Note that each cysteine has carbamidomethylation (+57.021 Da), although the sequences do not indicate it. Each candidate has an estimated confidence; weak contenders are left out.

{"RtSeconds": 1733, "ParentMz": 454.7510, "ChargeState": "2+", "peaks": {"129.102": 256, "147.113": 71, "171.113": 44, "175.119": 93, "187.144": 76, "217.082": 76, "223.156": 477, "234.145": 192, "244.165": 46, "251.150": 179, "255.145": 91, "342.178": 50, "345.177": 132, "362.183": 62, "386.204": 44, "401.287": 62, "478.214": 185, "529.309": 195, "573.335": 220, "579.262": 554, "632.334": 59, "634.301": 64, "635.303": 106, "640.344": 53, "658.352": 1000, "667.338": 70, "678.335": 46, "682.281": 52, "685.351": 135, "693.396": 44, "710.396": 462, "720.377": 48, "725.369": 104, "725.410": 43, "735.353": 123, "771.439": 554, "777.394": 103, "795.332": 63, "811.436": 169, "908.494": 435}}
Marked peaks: 175.119 y1 +R, 529.309 y5, 658.352 y6 +E, 771.439 y7 +I, 251.150 b2 +HI, 255.145 y2-NH3, 342.178 y3-NH3, 640.344 y6-H2O, 362.183 b3-H2O, 223.156 a2, 908.494 parent, 171.113 internal AV
Best match: HIEAVSPR
Conf.: 0.99
Close rivals: nothing close
Mods: none | Elemental formula: C39H65N13O12 | Calculated mass: 907.4876 Da | Precursor error: -0.1 ppm | From protein: Alpha-carbonic anhydrase domain-containing protein (g.42336, A0A1B6GVU7)
Looks chimeric with: LKEEGAGVTDESK, 3+, precursor 454.90. Ions: 147.113 y1, 234.145 y2, 478.214 y4, 579.262 y5, 678.335 y6, 685.351 b7, 735.353 y7

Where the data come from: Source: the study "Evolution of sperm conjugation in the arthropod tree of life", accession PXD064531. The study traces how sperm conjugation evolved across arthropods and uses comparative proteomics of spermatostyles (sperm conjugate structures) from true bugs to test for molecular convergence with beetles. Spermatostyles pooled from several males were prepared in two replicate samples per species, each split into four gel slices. Protease: trypsin. The data come from Orbitrap Fusion Lumos.